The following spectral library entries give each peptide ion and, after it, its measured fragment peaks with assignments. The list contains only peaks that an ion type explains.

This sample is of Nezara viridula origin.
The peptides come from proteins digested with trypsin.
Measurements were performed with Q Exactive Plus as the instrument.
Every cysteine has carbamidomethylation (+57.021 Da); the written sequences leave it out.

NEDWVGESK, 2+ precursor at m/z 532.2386
```text
84.045 = 141 = Imm-E-H2O
84.081 = 215 = Imm-K-NH3
87.056 = 388 = a1
88.040 = 583 = Imm-D
102.055 = 406 = Imm-E
129.102 = 274 = y1-H2O
130.086 = 82 = y1-NH3
147.113 = 250 = y1
159.091 = 321 = Imm-W
187.071 = 62 = int. GE
216.098 = 599 = a2
216.131 = 116 = y2-H2O
226.082 = 286 = b2-H2O
227.065 = 126 = b2-NH3
234.144 = 639 = y2
244.092 = 524 = b2
245.075 = 28 = int. ED
302.114 = 135 = int. DW
342.092 = 85 = b3-NH3
345.176 = 97 = y3-H2O
359.119 = 245 = b3
363.188 = 33 = y3
373.171 = 32 = int. VGES
402.197 = 67 = y4-H2O
413.144 = 63 = int. EDW-H2O
420.208 = 999 = y4
431.158 = 27 = int. EDW
519.277 = 504 = y5
545.201 = 65 = b4
705.355 = 475 = y6
802.374 = 64 = y7-H2O
820.381 = 679 = y7
949.423 = 91 = y8
```
Est. probability: 0.99

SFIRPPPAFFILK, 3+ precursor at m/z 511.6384
```text
120.081 = 919 = Imm-F
129.102 = 100 = y1-H2O
130.086 = 58 = y1-NH3
147.113 = 114 = y1
207.113 = 999 = a2
235.108 = 140 = b2
252.650 = 41 = b4^2+
260.197 = 163 = y2
267.149 = 91 = int. FF-CO
270.192 = 40 = int. IR
295.145 = 43 = int. FF
301.176 = 464 = b5^2+
316.165 = 34 = int. PAF
349.704 = 124 = b6^2+
373.280 = 63 = y3
408.229 = 34 = int. FFI
504.291 = 140 = b4
515.309 = 44 = y9^2+
520.350 = 95 = y4
601.339 = 43 = b5
649.904 = 378 = y11^2+
667.414 = 142 = y5
738.454 = 62 = y6
835.505 = 148 = y7
866.487 = 54 = b8
1029.607 = 46 = y9
```
Est. probability: 0.99

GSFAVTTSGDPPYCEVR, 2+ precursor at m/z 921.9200
```text
136.075 = 57 = Imm-Y
175.118 = 136 = y1
201.122 = 44 = int. VT
219.112 = 43 = int. FA
274.118 = 504 = b3-H2O
274.185 = 105 = y2
292.129 = 400 = b3
318.179 = 29 = int. FAV
335.170 = 192 = a4
345.153 = 151 = b4-H2O
363.165 = 999 = b4
403.227 = 29 = y3
434.238 = 223 = a5
444.225 = 185 = b5-H2O
462.237 = 282 = b5
545.267 = 119 = b6-H2O
563.269 = 245 = y4
646.310 = 156 = b7-H2O
664.322 = 34 = b7
733.341 = 32 = b8-H2O
823.367 = 136 = y6
903.392 = 142 = y7-NH3
1035.446 = 111 = y8
1092.478 = 252 = y9
1179.508 = 424 = y10
1280.556 = 386 = b13
1381.603 = 762 = y12
1480.671 = 245 = y13
```
Est. probability: 0.99

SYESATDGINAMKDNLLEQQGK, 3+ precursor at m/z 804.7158
```text
199.071 = 25 = int. ES-H2O
204.134 = 56 = y2
217.081 = 21 = int. ES
223.107 = 999 = a2
251.102 = 311 = b2
265.117 = 26 = int. YE-CO
274.103 = 21 = int. TDG
293.113 = 40 = int. YE
299.171 = 14 = int. INA
314.181 = 24 = y3-H2O
315.165 = 27 = y3-NH3
332.192 = 42 = y3
362.132 = 27 = b3-H2O
380.145 = 84 = b3
442.240 = 14 = y4-H2O
443.223 = 34 = y4-NH3
449.166 = 19 = b4-H2O
460.251 = 70 = y4
467.176 = 23 = b4
520.202 = 27 = b5-H2O
538.215 = 16 = b5
571.284 = 23 = y5-H2O
572.265 = 21 = y5-NH3
589.293 = 110 = y5
702.377 = 87 = y6
736.367 = 22 = y13-NH3^2+
744.873 = 59 = y13^2+
801.421 = 20 = y14^2+
815.459 = 25 = y7
821.417 = 17 = y15-NH3^2+
829.929 = 127 = y15^2+
878.932 = 14 = y16-NH3^2+
887.442 = 91 = y16^2+
928.962 = 16 = y17-H2O^2+
937.965 = 180 = y17^2+
964.479 = 22 = y18-H2O^2+
973.486 = 106 = y18^2+
1007.998 = 39 = y19-H2O^2+
1008.493 = 66 = y19-NH3^2+
1017.001 = 274 = y19^2+
1044.529 = 74 = y9
1072.520 = 88 = y20-H2O^2+
1081.523 = 230 = y20^2+
1172.628 = 67 = y10
1286.641 = 17 = y11-NH3
1303.662 = 51 = y11
1374.699 = 32 = y12
1471.725 = 16 = y13-NH3
1488.748 = 66 = y13
```
Est. probability: 0.99

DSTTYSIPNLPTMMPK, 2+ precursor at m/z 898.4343
```text
136.075 = 64 = Imm-Y
199.107 = 31 = int. PT
201.105 = 73 = int. MP-CO
229.099 = 21 = int. MP
237.124 = 20 = int. TY-CO
244.164 = 100 = y2
265.119 = 16 = int. TY
286.102 = 55 = b3-H2O
325.185 = 23 = int. IPN
375.204 = 18 = y3
387.150 = 180 = b4-H2O
550.214 = 26 = b5-H2O
637.244 = 32 = b6-H2O
654.328 = 31 = int. PNLPTM
704.346 = 253 = y6
750.320 = 31 = b7-H2O
768.343 = 30 = b7
817.426 = 19 = y7
1028.525 = 999 = y9
1141.601 = 82 = y10
1228.643 = 153 = y11
1391.700 = 84 = y12
```
Est. probability: 0.99